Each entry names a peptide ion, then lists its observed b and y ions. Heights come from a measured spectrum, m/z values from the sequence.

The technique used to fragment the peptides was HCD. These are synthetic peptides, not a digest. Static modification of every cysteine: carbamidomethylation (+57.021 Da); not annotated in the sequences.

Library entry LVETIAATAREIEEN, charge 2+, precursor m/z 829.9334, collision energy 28
	pk 133.06 200 y(1)
	pk 213.16 330 b(2)
	pk 262.10 110 y(2)
	pk 342.20 140 b(3)
	pk 391.15 90 y(3)
	pk 443.25 290 b(4)
	pk 504.23 20 y(4)
	pk 556.33 70 b(5)
	pk 578.32 40 b(11)^2
	pk 627.37 70 b(6)
	pk 633.27 10 y(5)
	pk 698.41 20 b(7)
	pk 699.39 20 b(13)^2
	pk 789.37 110 y(6)
	pk 799.46 10 b(8)
	pk 860.41 180 y(7)
	pk 961.46 320 y(8)
	pk 1026.59 70 b(10)
	pk 1032.50 460 y(9)
	pk 1103.53 999 y(10)
	pk 1155.64 100 b(11)
	pk 1216.62 170 y(11)
	pk 1268.72 250 b(12)
	pk 1317.66 150 y(12)
	pk 1397.76 200 b(13)
	pk 1446.71 140 y(13)
	pk 1526.81 30 b(14)

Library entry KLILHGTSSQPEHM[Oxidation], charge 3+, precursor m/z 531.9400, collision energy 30
	pk 166.05 799 y(1)
	pk 242.19 75 b(2)
	pk 265.11 200 y(4)^2
	pk 303.11 325 y(2)
	pk 303.21 150 b(5)^2
	pk 331.72 100 b(6)^2
	pk 355.27 50 b(3)
	pk 372.65 25 y(6)^2
	pk 382.24 100 b(7)^2
	pk 425.76 75 b(8)^2
	pk 468.35 100 b(4)
	pk 469.28 75 b(9)^2
	pk 495.20 50 y(9)^2
	pk 529.21 999 y(4)
	pk 533.31 275 b(10)^2
	pk 563.73 150 y(10)^2
	pk 605.41 100 b(5)
	pk 620.27 100 y(11)^2
	pk 646.35 75 b(12)^2
	pk 676.82 325 y(12)^2
	pk 714.88 125 b(13)^2
	pk 733.36 475 y(13)^2
	pk 744.30 125 y(6)
	pk 831.33 200 y(7)
	pk 932.38 75 y(8)
	pk 937.55 50 b(9)
	pk 989.40 125 y(9)
	pk 1065.61 50 b(10)

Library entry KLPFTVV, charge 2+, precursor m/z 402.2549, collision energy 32
	pk 118.09 999 y(1)
	pk 217.15 220 y(2)
	pk 242.19 80 b(2)
	pk 339.24 90 b(3)
	pk 486.31 150 b(4)
	pk 587.36 250 b(5)
	pk 686.42 80 b(6)

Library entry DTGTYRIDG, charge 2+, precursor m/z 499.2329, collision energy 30
	pk 191.07 70 y(2)
	pk 217.08 280 b(2)
	pk 274.10 10 b(3)
	pk 304.15 20 y(3)
	pk 362.68 20 y(6)^2
	pk 375.15 30 b(4)
	pk 460.25 100 y(4)
	pk 623.31 320 y(5)
	pk 694.32 60 b(6)
	pk 724.36 200 y(6)
	pk 781.38 999 y(7)
	pk 807.40 30 b(7)

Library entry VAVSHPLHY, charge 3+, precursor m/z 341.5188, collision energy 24
	pk 171.11 160 b(2)
	pk 182.08 60 y(1)
	pk 247.64 10 b(5)^2
	pk 265.14 60 y(4)^2
	pk 319.14 80 y(2)
	pk 333.67 160 y(5)^2
	pk 377.19 300 y(6)^2
	pk 426.72 420 y(7)^2
	pk 432.22 30 y(3)
	pk 462.24 999 y(8)^2
	pk 529.28 280 y(4)
	pk 666.34 50 y(5)
	pk 753.37 200 y(6)

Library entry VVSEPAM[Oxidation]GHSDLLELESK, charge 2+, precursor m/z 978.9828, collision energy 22
	pk 147.11 20 y(1)
	pk 199.14 70 b(2)
	pk 234.14 160 y(2)
	pk 286.18 30 b(3)
	pk 363.19 90 y(3)
	pk 415.22 60 b(4)
	pk 476.27 120 y(4)
	pk 583.31 20 b(6)
	pk 605.31 70 y(5)
	pk 718.40 30 y(6)
	pk 730.34 30 b(7)
	pk 741.35 30 b(14)^2
	pk 771.88 999 y(14)^2
	pk 787.37 20 b(8)
	pk 831.48 40 y(7)
	pk 836.40 150 y(15)^2
	pk 862.41 50 b(16)^2
	pk 879.91 589 y(16)^2
	pk 905.93 50 b(17)^2
	pk 924.42 60 b(9)
	pk 929.45 50 y(17)^2
	pk 1011.46 30 b(10)
	pk 1033.54 70 y(9)
	pk 1126.48 40 b(11)
	pk 1170.60 40 y(10)
	pk 1227.62 80 y(11)
	pk 1239.57 40 b(12)
	pk 1352.65 50 b(13)
	pk 1374.66 50 y(12)
	pk 1481.69 70 b(14)
	pk 1542.75 190 y(14)
	pk 1594.78 50 b(15)
	pk 1723.82 90 b(16)

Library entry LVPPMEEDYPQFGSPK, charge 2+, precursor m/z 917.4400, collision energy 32
	pk 147.11 30 y(1)
	pk 213.16 30 b(2)
	pk 244.17 300 y(2)
	pk 331.20 50 y(3)
	pk 388.22 50 y(4)
	pk 535.29 60 y(5)
	pk 760.40 180 y(7)
	pk 762.84 140 y(13)^2
	pk 811.36 999 y(14)^2
	pk 923.46 110 y(8)
	pk 1038.49 40 y(9)
	pk 1167.53 50 y(10)
	pk 1296.57 70 y(11)
	pk 1427.61 40 y(12)
	pk 1524.67 50 y(13)
	pk 1621.72 20 y(14)

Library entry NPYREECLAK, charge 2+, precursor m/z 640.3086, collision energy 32
	pk 147.11 989 y(1)
	pk 212.10 70 b(2)
	pk 218.15 949 y(2)
	pk 331.23 190 y(3)
	pk 375.17 60 b(3)
	pk 395.18 90 b(6)^2
	pk 475.20 839 b(7)^2
	pk 491.26 260 y(4)
	pk 531.27 90 b(4)
	pk 531.74 210 b(8)^2
	pk 534.76 120 y(8)^2
	pk 567.26 80 b(9)^2
	pk 583.29 789 y(9)^2
	pk 620.31 90 y(5)
	pk 660.31 100 b(5)
	pk 749.35 110 y(6)
	pk 789.35 460 b(6)
	pk 905.45 100 y(7)
	pk 949.38 899 b(7)
	pk 1062.47 779 b(8)
	pk 1068.51 160 y(8)
	pk 1133.50 999 b(9)
	pk 1165.57 40 y(9)

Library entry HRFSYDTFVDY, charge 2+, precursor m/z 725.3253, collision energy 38
	pk 182.08 360 y(1)
	pk 294.17 170 b(2)
	pk 297.11 270 y(2)
	pk 403.68 629 b(6)^2
	pk 441.24 30 b(3)
	pk 454.21 320 b(7)^2
	pk 527.74 60 b(8)^2
	pk 528.27 80 b(4)
	pk 691.33 100 b(5)
	pk 806.36 999 b(6)
	pk 907.41 440 b(7)
	pk 1054.47 270 b(8)
	pk 1153.54 30 b(9)
	pk 1268.57 60 b(10)